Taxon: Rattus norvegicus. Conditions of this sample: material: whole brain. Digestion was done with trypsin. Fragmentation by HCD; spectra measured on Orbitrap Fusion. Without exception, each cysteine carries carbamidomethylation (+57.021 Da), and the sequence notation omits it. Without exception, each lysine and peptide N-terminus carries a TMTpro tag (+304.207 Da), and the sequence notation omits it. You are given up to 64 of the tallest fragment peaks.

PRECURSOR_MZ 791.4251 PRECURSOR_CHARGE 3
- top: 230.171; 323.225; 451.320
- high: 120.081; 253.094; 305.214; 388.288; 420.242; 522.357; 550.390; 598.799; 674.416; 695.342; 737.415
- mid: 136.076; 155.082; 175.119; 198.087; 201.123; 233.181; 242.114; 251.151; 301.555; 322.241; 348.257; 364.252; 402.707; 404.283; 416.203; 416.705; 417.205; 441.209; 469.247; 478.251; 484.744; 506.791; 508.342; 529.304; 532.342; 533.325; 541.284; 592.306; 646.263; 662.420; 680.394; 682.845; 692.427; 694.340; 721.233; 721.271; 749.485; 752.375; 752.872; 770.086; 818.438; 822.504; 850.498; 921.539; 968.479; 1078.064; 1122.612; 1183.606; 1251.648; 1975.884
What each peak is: 120.08: immonium F, 305.21: cleaved tag, 420.24: b(1), 451.32: y(1), 522.36: y(2), 533.33: b(2), 680.39: b(3), 682.85: y(9)(2+), 692.43: y(4)-CH4SO, 737.42: b(4), 752.38: b(11)(2+), 752.87: y(11)-H2O(2+), 770.09: p-CH4SO(3+), 822.50: a(5), 850.50: b(5), 921.54: b(6), 1122.61: b(8), 1251.65: b(9)
Peptide: DLFGLASNEHDLSM[Oxidation]AK (0.90)
Modified residues: oxidation on M14
Chemical formula: C91[13C]14H168N22[15N]4O33S
Calculated mass: 2371.2339 Da
Explained intensity: 36%
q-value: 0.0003
From protein: DCC-interacting protein 13-beta (Appl2, B4F779)
Protein positions: 131-146
Protein's organism: Rattus norvegicus
Neutral mass: 2371.253 Da